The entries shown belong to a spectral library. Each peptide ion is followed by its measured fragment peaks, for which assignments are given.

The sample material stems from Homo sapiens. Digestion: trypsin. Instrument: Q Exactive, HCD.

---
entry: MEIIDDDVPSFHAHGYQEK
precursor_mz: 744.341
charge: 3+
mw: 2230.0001
moz: [101.071, 102.055, 104.053, 110.071, 120.081, 129.102, 130.086, 133.043, 136.076, 147.113, 159.076, 167.081, 170.063, 175.118, 185.092, 187.108, 188.074, 197.128, 199.180, 201.123, 204.080, 215.103, 215.139, 227.175, 229.118, 231.061, 232.077, 233.095, 240.134, 243.079, 243.134, 244.063, 258.144, 261.090, 263.086, 274.100, 276.154, 314.150, 333.189, 344.144, 346.087, 374.174, 386.202, 387.187, 417.161, 420.223, 441.160, 441.223, 445.156, 448.186, 449.193, 459.171, 469.219, 485.231, 513.227, 530.246, 540.254, 548.280, 558.238, 558.766, 567.277, 572.258, 577.753, 602.289, 612.255, 624.298, 641.800, 642.299, 649.325, 650.806, 677.318, 678.311, 700.341, 711.324, 720.363, 726.428, 734.340, 761.358, 815.369, 832.394, 858.394, 862.387, 863.370, 872.882, 880.392, 897.400, 959.439, 968.337, 969.461, 979.461, 1025.458, 1050.512, 1087.495, 1116.519, 1154.501, 1165.530, 1203.552, 1282.601, 1283.591, 1300.606]
h: [2, 3, 20, 5, 19, 6, 3, 8, 2, 5, 2, 2, 5, 4, 3, 4, 20, 3, 16, 2, 3, 3, 6, 5, 7, 10, 3, 47, 3, 2, 3, 3, 7, 100, 4, 2, 4, 3, 3, 5, 37, 21, 3, 4, 5, 8, 2, 3, 8, 3, 3, 14, 3, 3, 2, 4, 5, 6, 3, 2, 3, 3, 3, 2, 4, 11, 4, 4, 15, 31, 5, 2, 7, 2, 14, 8, 2, 13, 3, 11, 3, 2, 2, 4, 30, 5, 3, 3, 8, 4, 4, 2, 2, 3, 4, 4, 5, 3, 4, 30]
ann: ["imm. Q", "imm. E", "imm. M", "imm. H", "imm. F", "y1-H2O", "y1-NH3", null, "imm. Y", "y1", null, "internal PS-H2O", null, null, "internal PS", "internal DV-CO", null, "internal VP", "internal II-CO", "internal ID-CO", null, "internal DV", "internal EI-CO", "internal II", "internal ID", "internal DD", null, "a2", null, "b2-H2O", "internal EI", null, "y2-H2O", "b2", null, null, "y2", null, null, "internal IDD", "internal DDD", "b3", "y3-H2O", "y3-NH3", null, null, null, null, "internal DDDV", null, null, "internal IDDD", "internal PSFH", "y8(2+)", null, null, "internal PSFHA", null, null, "y9(2+)", "y4", null, null, "b5", null, "y5", "y11-H2O(2+)", "y11-NH3(2+)", null, "y11(2+)", "internal PSFHAH", null, "y12(2+)", null, null, null, null, "y6", "y14(2+)", "y7", null, null, null, "y15(2+)", null, null, null, null, "y8", null, null, null, null, "y9", null, null, "y10", "y11-H2O", "y11-NH3", "y11"]
Confidence: high